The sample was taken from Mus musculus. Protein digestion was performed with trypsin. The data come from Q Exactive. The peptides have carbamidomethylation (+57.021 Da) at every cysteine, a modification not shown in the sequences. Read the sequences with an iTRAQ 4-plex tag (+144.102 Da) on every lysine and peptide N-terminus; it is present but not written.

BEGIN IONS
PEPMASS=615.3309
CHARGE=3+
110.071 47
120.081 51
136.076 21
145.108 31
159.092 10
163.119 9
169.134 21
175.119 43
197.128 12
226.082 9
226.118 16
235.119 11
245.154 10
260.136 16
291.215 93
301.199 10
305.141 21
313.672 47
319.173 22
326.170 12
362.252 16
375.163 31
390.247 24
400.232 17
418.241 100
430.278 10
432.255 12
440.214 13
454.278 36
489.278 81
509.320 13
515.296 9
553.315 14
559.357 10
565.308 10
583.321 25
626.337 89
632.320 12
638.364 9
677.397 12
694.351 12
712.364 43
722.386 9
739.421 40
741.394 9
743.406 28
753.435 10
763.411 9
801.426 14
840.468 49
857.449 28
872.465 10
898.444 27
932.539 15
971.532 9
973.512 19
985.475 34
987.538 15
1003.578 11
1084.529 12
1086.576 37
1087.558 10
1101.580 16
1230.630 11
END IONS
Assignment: SSVPVENFTIHGGLSR (near certain, 99%)
Mods: only the fixed ones; Elemental formula: C78[13C]3H130N23[15N]O25; Calculated monoisotopic mass: 1842.9710 Da; Explained intensity: 55%; Backbone bonds with an ion: 12 of 15; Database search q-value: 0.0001; Species: Mus musculus; Observed mass: 1842.971 Da; Specificity: one end was not made by the enzyme
Fragment assignments:
110.07 imm(H)
120.08 imm(F)
145.11 whole tag
169.13 int(VP-CO)
175.12 y1
197.13 int(VP)
313.67 y6²⁺
319.17 b2
326.17 int(PVE)
390.25 a3
400.23 b3-H2O
418.24 b3
432.26 y4
440.21 int(PVEN)
489.28 y5
515.30 b4
626.34 y6
739.42 y7
743.41 b6
763.41 y14²⁺
840.47 y8
857.45 b7
987.54 y9
1087.56 b9-H2O
1101.58 y10
1230.63 y11